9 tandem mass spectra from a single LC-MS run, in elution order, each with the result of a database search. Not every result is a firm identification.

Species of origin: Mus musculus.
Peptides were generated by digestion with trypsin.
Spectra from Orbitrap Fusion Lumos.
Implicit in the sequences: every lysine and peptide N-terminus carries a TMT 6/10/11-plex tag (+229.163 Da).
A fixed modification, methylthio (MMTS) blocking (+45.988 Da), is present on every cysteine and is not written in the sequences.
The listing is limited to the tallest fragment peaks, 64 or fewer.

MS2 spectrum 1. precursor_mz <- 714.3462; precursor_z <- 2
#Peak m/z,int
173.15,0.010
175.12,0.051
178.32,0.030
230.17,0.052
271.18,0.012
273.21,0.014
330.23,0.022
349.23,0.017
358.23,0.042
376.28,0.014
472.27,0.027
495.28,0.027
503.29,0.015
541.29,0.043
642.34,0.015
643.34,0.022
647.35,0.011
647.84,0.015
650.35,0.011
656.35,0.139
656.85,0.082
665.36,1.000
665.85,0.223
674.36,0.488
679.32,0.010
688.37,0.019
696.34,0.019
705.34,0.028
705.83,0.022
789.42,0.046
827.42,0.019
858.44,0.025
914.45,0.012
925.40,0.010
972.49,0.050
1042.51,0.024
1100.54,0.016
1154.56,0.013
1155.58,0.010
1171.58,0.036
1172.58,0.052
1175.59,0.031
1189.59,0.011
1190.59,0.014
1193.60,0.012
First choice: QNS[Phospho]TGQSQIR
Confidence: 0.99
Explained intensity: 54%; Order not shown by the fragments: G5-Q6, S7-I9
What each peak is:
ion	m/z
y1	175.12
y4	503.29
y6	688.37
y7	789.42
b1	358.23
b2	472.27
b6	925.40
y2-NH3	271.18
y8-H3PO4	858.44
y9-H3PO4	972.49
b3-H3PO4	541.29
b4-H3PO4	642.34
b6-H3PO4	827.42
b7-H3PO4	914.45
b8-H3PO4	1042.51
a1	330.23
p-H3PO4^2	665.36
p-H2O^2	705.34
p-NH3^2	705.83
whole tag	230.17

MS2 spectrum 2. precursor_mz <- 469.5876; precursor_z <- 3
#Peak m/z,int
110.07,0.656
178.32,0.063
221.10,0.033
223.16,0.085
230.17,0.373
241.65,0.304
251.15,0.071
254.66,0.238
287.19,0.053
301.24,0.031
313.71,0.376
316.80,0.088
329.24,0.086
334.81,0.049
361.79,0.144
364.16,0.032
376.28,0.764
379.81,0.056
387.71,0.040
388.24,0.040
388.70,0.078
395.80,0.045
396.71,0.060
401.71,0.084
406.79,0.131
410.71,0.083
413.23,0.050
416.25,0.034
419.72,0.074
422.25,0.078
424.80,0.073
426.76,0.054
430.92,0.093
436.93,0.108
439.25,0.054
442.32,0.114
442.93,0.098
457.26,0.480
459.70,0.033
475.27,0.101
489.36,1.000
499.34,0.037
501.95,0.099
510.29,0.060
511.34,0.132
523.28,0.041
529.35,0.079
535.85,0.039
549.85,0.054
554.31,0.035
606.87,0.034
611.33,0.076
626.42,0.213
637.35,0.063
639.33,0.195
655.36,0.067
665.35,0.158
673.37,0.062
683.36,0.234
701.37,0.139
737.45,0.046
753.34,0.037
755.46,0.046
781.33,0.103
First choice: GTS[Phospho]PEHLK
Confidence: 0.99
Explained intensity: 58%; Order not shown by the fragments: none
What each peak is:
ion	m/z
y1	376.28
y2	489.36
y3	626.42
y3^2	313.71
y4	755.46
y5^2	426.76
b1	287.19
b2	388.24
b5	781.33
b6^2	459.70
y4-H2O	737.45
b3-H3PO4	457.26
b4-H3PO4	554.31
b5-H3PO4	683.36
b6-H3PO4^2	410.71
a5	753.34
p-H3PO4^3	436.93
internal HL-CO	223.16
internal HL	251.15
internal PEH	364.16
H immonium	110.07
whole tag	230.17

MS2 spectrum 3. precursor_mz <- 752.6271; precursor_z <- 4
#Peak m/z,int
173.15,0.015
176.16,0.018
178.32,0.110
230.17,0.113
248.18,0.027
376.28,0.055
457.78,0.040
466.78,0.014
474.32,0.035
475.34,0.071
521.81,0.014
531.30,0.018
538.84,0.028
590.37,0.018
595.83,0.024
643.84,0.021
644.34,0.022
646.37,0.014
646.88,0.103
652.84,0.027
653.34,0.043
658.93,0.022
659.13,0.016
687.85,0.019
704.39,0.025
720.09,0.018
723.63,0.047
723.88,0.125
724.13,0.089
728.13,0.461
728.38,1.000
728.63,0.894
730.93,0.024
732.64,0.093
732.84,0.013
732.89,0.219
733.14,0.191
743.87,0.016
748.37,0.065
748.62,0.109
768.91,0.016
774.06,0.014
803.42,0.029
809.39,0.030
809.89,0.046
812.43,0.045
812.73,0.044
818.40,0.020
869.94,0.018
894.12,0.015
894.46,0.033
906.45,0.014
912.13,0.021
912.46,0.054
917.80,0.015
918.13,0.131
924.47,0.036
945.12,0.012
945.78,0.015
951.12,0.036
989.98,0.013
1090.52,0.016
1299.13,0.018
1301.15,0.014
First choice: SGKNS[Phospho]QEDSEDSEEKDVK
Confidence: 0.70
Alternatives: S[Phospho]GKNSQEDSEDSEEKDVK (prob. 0.25)
Localization is not certain.
What each peak is (first sequence):
ion	m/z
y1	376.28
y2	475.34
y3	590.37
y4^2	474.32
y5^2	538.84
y7^2	646.88
y8^2	704.39
y9^2	768.91
y10^2	812.43
y11^2	869.94
y10-H2O^2	803.42
y13-NH3^2	989.98
b5-H3PO4^2	457.78
b6-H3PO4^2	521.81
b8-H3PO4^2	643.84
b11-H3PO4^2	809.39
p-H3PO4^4	728.13
p-NH3^4	748.37
whole tag	230.17
b8-H3PO4^2 iso1	644.34
p-H3PO4^4 iso1	728.38
p-H3PO4^4 iso2	728.63
p-NH3^4 iso1	748.62
b11-H3PO4^2 iso1	809.89

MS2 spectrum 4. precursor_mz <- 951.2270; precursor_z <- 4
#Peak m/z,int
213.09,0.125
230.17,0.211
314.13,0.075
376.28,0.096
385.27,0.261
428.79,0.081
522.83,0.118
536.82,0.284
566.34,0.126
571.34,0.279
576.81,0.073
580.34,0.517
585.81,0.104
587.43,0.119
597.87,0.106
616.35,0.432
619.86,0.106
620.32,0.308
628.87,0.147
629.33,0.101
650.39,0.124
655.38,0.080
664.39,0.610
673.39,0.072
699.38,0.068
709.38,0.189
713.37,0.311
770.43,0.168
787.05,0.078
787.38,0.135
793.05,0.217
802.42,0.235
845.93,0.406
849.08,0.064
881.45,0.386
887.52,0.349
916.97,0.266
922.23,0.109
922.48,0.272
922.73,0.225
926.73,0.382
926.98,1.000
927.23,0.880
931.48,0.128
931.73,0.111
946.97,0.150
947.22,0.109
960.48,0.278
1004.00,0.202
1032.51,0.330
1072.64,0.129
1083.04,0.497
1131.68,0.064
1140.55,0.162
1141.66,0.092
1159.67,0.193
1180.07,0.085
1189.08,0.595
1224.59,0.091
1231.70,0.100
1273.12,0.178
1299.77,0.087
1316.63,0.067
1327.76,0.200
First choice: KLS[Phospho]SSESPAPDTGSSAASGEADTSRPGTQQK
Confidence: 0.85
Alternatives: KLSS[Phospho]SESPAPDTGSSAASGEADTSRPGTQQK (prob. 0.10)
Localization is not certain.
Explained intensity: 83%; Order not shown by the fragments: L2-E6, G19-E20, A21-D22, T23-R25, P26-Q30
What each peak is (first sequence):
ion	m/z
y1	376.28
y6	887.52
y9	1231.70
y9^2	616.35
y11^2	709.38
y13^2	802.42
y14^2	845.93
y15^2	881.45
y16^2	916.97
y17^2	960.48
y18^2	1004.00
y19^2	1032.51
y20^2	1083.04
y21^2	1140.55
y22^2	1189.08
y22^3	793.05
y23^2	1224.59
y24^2	1273.12
y24^3	849.08
y25^2	1316.63
b1	587.43
b6^2	585.81
b7^2	629.33
b9^2	713.37
y22-H2O^2	1180.07
b3-H3PO4^2	385.27
b4-H3PO4^2	428.79
b6-H3PO4	1072.64
b6-H3PO4^2	536.82
b6-H2O^2	576.81
b7-H3PO4	1159.67
b7-H3PO4^2	580.34
b7-H2O^2	620.32
b8-H3PO4^2	628.87
b9-H3PO4	1327.76
b9-H3PO4^2	664.39
b11-H3PO4^2	770.43
p-H3PO4^4	926.73
p-NH3^4	946.97
internal PD	213.09
internal ESP	314.13
whole tag	230.17
p-H3PO4^4 iso1	926.98
p-H3PO4^4 iso2	927.23
p-NH3^4 iso1	947.22

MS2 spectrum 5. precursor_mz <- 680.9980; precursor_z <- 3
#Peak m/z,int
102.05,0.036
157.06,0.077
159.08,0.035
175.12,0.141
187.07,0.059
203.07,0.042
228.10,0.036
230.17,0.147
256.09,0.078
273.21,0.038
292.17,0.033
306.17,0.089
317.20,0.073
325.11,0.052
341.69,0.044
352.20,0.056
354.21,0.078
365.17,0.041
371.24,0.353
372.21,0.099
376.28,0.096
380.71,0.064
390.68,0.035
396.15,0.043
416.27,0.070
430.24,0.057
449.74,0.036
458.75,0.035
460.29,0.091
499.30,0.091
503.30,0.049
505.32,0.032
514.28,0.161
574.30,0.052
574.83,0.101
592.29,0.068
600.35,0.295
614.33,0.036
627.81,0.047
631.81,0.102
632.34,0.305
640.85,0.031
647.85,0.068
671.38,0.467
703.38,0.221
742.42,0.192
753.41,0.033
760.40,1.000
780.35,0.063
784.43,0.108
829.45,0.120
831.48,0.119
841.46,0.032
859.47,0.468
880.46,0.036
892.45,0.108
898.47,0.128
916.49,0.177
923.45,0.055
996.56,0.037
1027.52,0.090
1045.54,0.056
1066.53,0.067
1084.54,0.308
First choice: SVSEAGVGES[Phospho]SAATQPVR
Confidence: 0.95
Explained intensity: 68%; Order not shown by the fragments: P16-V17
What each peak is:
ion	m/z
y1	175.12
y3	371.24
y4	499.30
y5	600.35
y6	671.38
y7	742.42
y8	829.45
b1	317.20
b2	416.27
b3	503.30
b4	632.34
b5	703.38
b6	760.40
b7	859.47
b8	916.49
b9	1045.54
y3-NH3	354.21
y9-H3PO4^2	449.74
y11-H3PO4	1084.54
b4-H2O	614.33
b7-H2O	841.46
b9-H2O	1027.52
a7	831.48
internal SA	159.08
internal GE	187.07
E immonium	102.05
whole tag	230.17

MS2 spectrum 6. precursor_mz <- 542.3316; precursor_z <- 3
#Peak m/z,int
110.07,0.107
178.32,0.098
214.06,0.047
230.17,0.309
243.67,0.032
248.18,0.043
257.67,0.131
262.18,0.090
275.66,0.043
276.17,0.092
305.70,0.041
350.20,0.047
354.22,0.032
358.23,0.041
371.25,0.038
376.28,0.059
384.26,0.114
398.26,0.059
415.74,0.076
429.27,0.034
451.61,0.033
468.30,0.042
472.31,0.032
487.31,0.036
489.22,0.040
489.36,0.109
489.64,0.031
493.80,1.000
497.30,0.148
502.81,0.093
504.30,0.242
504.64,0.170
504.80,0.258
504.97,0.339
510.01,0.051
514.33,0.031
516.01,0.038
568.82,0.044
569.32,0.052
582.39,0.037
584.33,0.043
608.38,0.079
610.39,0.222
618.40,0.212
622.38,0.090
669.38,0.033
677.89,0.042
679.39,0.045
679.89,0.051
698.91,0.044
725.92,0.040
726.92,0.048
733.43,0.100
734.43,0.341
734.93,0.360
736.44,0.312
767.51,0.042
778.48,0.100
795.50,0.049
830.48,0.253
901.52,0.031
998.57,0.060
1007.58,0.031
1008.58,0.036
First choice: QRLPAPDEKI
Confidence: 0.99
Explained intensity: 39%; Order not shown by the fragments: K9-I10
What each peak is:
ion	m/z
y2	489.36
y3	618.40
y4	733.43
y5	830.48
y5^2	415.74
y6	901.52
y7	998.57
b1	358.23
b2	514.33
b2^2	257.67
b5	795.50
b5^2	398.26
b7	1007.58
b7^2	504.30
b8^2	568.82
b2-NH3	497.30
b3-NH3	610.39
b3-NH3^2	305.70
b4-NH3^2	354.22
b5-NH3	778.48
a5	767.51
whole tag	230.17
b7^2 iso1	504.80
b8^2 iso1	569.32
b7 iso1	1008.58

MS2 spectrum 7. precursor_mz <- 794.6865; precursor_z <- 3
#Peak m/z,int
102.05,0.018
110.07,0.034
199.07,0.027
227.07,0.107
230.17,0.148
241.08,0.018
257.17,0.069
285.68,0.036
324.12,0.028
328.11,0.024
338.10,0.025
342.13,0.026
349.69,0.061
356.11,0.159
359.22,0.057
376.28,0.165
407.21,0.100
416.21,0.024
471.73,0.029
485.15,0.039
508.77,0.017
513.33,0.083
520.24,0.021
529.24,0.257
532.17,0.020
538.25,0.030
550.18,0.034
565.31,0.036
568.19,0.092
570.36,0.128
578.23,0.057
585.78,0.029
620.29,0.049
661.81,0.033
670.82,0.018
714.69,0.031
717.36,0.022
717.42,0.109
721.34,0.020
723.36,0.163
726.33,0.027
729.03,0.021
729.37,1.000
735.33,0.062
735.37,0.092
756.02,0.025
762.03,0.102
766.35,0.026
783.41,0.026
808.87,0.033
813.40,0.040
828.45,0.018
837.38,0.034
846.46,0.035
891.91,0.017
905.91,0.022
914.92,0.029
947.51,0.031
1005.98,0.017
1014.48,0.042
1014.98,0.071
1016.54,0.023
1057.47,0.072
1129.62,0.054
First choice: AS[Phospho]RGDDEDIS[Phospho]TEFGHK
Confidence: 0.95
Explained intensity: 41%; Order not shown by the fragments: A1-D8, I9-S10
What each peak is:
ion	m/z
y1	376.28
y2	513.33
y2^2	257.17
y3	570.36
y3^2	285.68
y4	717.42
y4^2	359.22
y5	846.46
y6	947.51
b8^2	578.23
y5-H2O	828.45
y7-H3PO4	1016.54
y7-H3PO4^2	508.77
y8-H3PO4	1129.62
y8-H3PO4^2	565.31
b5-H3PO4^2	349.69
b6-H3PO4	813.40
b6-H3PO4^2	407.21
b7-H3PO4^2	471.73
b8-H3PO4	1057.47
b8-H3PO4^2	529.24
b9-H3PO4^2	585.78
p-H3PO4^3	762.03
E immonium	102.05
H immonium	110.07
whole tag	230.17

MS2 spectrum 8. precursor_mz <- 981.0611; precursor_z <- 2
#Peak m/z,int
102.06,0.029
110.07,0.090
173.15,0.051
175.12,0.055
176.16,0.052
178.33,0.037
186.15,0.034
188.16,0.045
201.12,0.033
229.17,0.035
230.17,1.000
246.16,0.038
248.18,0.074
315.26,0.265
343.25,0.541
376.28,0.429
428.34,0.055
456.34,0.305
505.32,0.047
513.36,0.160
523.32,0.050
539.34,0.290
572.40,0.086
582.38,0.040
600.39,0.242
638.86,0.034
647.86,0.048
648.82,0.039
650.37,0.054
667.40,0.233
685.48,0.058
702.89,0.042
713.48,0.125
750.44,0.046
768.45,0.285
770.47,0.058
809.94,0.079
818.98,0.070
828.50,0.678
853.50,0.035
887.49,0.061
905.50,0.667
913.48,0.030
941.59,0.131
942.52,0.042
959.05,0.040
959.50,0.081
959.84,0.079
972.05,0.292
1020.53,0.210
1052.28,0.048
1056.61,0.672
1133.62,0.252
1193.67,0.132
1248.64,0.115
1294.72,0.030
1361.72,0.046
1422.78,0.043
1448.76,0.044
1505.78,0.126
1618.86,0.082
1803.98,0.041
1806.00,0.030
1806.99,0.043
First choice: LLGSIDIDHTQYK
Confidence: 0.99
Explained intensity: 87%; Order not shown by the fragments: none
What each peak is:
ion	m/z
y1	376.28
y2	539.34
y3	667.40
y4	768.45
y5	905.50
y6	1020.53
y7	1133.62
y8	1248.64
y9	1361.72
y10	1448.76
y11	1505.78
y12	1618.86
y12^2	809.94
b1	343.25
b2	456.34
b3	513.36
b4	600.39
b5	713.48
b6	828.50
b7	941.59
b8	1056.61
b9	1193.67
b10	1294.72
b10^2	647.86
b11	1422.78
y3-NH3	650.37
y4-H2O	750.44
y5-H2O	887.49
b4-H2O	582.38
b10-H2O^2	638.86
b11-H2O^2	702.89
a1	315.26
a2	428.34
a4	572.40
a5	685.48
p-H2O^2	972.05
internal SI	201.12
H immonium	110.07
whole tag	230.17

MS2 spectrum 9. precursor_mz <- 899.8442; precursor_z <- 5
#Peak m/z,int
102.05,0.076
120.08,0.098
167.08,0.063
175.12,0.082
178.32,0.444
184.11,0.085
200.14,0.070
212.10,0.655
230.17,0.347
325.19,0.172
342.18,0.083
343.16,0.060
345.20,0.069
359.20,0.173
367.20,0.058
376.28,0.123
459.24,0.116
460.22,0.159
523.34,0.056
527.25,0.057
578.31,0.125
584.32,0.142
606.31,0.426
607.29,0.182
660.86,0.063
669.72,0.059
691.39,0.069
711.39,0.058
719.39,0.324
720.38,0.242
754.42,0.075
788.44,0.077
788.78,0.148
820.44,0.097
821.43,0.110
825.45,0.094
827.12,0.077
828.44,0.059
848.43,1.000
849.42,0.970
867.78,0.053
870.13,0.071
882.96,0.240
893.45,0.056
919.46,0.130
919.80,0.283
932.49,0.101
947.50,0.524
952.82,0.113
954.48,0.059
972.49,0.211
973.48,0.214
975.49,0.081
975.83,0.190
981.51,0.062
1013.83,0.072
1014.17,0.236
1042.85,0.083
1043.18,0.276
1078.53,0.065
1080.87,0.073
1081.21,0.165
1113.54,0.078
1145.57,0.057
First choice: DNFLEVPNLS[Phospho]DSVCEDEEVKATFKPGFSPQPSR
Confidence: 0.35
Alternatives: DNFLEVPNLSDS[Phospho]VCEDEEVKATFKPGFSPQPSR (prob. 0.30); DNFLEVPNLSDSVCEDEEVKAT[Phospho]FKPGFSPQPSR (prob. 0.15); DNFLEVPNLSDSVCEDEEVKATFKPGFS[Phospho]PQPSR (prob. 0.10)
Localization is not certain.
What each peak is (first sequence):
ion	m/z
y1	175.12
y3	359.20
y5	584.32
y9	972.49
y17^3	788.44
y20^3	919.46
b1	345.20
b2	459.24
b3	606.31
b4	719.39
b5	848.43
b6	947.50
y3-NH3	342.18
y9-H2O	954.48
a3	578.31
a5	820.44
internal PNL	325.19
E immonium	102.05
F immonium	120.08
whole tag	230.17
y17^3 iso1	788.78
y20^3 iso1	919.80